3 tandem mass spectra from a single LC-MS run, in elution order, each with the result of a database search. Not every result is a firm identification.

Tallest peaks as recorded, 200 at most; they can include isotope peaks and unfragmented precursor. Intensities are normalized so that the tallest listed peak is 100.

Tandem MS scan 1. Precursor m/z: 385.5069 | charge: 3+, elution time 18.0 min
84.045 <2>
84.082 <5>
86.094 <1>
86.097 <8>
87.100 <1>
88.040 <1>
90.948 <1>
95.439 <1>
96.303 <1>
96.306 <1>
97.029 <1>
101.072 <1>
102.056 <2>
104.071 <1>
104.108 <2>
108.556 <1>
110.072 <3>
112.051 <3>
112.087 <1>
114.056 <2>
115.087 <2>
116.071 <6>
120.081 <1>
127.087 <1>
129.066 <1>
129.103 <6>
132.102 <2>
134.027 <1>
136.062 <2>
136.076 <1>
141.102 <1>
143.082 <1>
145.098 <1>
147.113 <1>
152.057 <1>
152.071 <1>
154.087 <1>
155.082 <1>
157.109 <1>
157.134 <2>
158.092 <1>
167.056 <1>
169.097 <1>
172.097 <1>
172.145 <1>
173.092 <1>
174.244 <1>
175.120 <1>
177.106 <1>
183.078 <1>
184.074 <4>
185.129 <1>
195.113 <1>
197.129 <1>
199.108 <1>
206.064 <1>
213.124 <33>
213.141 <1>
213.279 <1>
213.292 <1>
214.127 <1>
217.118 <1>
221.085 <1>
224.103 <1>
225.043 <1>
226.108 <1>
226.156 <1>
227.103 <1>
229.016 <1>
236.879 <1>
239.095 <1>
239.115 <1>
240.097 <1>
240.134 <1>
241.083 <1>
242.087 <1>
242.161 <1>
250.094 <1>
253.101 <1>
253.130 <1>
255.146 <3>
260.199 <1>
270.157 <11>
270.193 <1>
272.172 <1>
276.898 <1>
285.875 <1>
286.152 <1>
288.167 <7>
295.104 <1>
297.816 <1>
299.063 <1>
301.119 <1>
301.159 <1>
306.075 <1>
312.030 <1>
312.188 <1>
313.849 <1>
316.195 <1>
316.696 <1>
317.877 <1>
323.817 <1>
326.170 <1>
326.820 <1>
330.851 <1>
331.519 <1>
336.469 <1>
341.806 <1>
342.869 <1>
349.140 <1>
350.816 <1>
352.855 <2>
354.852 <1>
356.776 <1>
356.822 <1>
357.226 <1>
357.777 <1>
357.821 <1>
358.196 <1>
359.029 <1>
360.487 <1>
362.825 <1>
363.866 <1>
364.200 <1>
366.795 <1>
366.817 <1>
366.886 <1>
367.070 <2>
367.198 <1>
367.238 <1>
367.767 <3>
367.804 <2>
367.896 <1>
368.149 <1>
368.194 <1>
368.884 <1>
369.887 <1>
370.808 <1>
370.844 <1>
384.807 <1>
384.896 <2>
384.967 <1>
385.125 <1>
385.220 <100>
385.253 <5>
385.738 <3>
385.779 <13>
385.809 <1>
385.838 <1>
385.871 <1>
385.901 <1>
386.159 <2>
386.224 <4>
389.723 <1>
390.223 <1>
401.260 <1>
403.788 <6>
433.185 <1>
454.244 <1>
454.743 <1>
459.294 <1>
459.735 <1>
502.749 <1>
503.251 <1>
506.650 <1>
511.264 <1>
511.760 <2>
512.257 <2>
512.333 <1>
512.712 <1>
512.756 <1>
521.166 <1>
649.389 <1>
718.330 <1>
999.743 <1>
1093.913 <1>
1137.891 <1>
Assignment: not identified

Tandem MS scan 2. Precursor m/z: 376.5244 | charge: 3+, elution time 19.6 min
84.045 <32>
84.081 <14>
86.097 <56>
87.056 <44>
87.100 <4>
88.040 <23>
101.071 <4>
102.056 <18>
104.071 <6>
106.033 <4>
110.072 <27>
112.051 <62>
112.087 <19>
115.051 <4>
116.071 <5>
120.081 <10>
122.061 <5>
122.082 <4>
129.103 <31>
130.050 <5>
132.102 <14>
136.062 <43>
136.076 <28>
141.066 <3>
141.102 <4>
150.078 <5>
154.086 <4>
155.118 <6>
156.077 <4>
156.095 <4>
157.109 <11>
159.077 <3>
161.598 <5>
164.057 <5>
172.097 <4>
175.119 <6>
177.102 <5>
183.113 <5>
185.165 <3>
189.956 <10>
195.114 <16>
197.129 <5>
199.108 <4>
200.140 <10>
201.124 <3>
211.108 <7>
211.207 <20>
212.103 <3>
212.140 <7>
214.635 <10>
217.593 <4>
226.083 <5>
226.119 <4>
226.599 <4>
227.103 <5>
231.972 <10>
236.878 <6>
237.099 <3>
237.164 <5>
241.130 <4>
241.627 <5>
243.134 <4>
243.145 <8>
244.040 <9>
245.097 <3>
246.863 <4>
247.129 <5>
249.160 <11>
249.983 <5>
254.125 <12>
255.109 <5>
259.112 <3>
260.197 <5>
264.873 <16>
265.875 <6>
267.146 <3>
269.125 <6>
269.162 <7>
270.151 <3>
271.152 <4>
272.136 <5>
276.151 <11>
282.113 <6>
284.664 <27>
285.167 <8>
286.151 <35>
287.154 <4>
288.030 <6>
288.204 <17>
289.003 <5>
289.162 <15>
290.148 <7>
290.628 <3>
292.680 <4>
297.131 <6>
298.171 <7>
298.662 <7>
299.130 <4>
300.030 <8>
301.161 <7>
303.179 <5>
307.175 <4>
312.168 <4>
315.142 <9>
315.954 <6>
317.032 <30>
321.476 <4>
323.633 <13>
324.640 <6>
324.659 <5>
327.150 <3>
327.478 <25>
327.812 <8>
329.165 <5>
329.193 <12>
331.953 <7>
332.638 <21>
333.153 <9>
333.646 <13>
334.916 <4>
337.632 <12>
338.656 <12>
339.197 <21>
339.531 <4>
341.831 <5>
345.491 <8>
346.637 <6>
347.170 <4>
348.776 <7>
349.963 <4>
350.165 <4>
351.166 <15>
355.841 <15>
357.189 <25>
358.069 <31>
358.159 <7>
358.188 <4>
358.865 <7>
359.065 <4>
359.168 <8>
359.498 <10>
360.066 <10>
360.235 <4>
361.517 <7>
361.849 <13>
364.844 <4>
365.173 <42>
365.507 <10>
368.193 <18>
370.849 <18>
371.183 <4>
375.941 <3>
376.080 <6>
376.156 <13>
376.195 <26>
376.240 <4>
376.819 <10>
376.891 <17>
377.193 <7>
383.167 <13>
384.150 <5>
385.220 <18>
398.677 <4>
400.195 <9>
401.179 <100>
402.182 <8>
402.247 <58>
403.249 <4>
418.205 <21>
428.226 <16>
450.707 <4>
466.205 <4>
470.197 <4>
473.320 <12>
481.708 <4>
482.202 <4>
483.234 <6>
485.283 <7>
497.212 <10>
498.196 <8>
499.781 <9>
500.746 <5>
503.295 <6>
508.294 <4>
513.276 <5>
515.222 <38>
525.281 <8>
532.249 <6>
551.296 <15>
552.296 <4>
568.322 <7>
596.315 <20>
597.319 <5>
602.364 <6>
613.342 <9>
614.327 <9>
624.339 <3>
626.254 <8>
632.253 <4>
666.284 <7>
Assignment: unknown

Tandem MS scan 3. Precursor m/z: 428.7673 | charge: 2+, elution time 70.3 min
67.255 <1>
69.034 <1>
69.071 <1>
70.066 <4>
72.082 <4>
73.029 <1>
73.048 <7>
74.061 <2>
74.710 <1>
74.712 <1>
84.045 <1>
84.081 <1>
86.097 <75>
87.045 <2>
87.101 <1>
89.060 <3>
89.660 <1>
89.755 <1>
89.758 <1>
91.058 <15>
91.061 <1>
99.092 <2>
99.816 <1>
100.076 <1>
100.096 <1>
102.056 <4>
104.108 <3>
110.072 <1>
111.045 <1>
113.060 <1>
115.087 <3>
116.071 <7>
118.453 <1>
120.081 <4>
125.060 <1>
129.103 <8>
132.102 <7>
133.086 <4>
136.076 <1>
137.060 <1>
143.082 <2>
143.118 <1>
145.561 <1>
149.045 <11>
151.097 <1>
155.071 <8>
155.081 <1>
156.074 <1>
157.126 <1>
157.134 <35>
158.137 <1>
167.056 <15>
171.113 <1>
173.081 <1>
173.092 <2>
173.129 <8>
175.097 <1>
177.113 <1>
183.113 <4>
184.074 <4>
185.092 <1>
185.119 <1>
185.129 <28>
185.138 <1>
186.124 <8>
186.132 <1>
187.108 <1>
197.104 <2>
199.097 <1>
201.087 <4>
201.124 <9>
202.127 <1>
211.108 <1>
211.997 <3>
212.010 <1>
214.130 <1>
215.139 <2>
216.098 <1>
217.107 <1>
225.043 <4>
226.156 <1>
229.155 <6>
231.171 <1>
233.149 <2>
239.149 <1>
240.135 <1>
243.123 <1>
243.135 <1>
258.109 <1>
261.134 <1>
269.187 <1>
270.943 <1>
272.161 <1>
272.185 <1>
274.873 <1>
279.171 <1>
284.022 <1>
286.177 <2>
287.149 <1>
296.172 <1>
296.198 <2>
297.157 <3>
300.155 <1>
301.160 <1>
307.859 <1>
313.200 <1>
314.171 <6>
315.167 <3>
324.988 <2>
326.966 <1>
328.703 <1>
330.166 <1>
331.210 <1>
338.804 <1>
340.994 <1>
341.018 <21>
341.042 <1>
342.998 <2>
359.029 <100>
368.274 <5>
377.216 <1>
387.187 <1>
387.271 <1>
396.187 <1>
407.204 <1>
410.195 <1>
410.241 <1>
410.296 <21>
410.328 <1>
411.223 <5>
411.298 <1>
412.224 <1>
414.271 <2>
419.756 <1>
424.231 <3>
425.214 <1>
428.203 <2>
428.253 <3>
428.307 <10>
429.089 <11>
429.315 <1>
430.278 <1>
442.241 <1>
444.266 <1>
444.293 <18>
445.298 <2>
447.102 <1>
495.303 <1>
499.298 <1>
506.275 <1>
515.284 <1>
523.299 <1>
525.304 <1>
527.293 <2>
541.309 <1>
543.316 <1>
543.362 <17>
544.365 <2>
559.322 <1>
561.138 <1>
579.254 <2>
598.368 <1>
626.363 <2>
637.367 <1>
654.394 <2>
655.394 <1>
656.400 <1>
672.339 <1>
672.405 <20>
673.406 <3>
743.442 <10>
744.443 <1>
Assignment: LAEVGRVL [fairly high]
Theoretical neutral mass: 855.5178 Da
Precursor mass error: +2.6 ppm
Peak identities: 86.097 [imm(L/I)] | 157.134 [a(2)] | 185.129 [b(2)] | 672.405 [y(6)] | 444.293 [y(4)] | 543.362 [y(5)] | 743.442 [y(7)] | 132.102 [y(1)] | 314.171 [b(3)] | 72.082 [imm(V)] | 102.056 [imm(E)] | 673.406 [y(6) M+1] | 654.394 [y(6)-18] | 286.177 [a(3)] | 626.363 [b(6)] | 544.365 [y(5) M+1] | 445.298 [y(4) M+1] | 744.443 [y(7) M+1] | 442.241 [int(EVGR)] | 598.368 [a(6)] | 87.101 [imm(L/I) M+1] | 231.171 [y(2)] | 300.155 [int(AEV)] | 84.045 [imm(E-18)] | 387.271 [y(3)] | 158.137 [a(2) M+1] | 186.132 [b(2) M+1] | 313.200 [int(VGR)] | 272.185 [y(5)^2] | 655.394 [y(6)-18 M+1]

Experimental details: The origin of the sample is Homo sapiens. Conditions of this sample: strain: HAP1; material: cultured cells; extract: HLA class I immunopeptides (W6/32 immunoprecipitation). Take into account that no protease digestion was applied to these peptides. The fragmentation method was HCD, and the measurements were made on Q Exactive HF.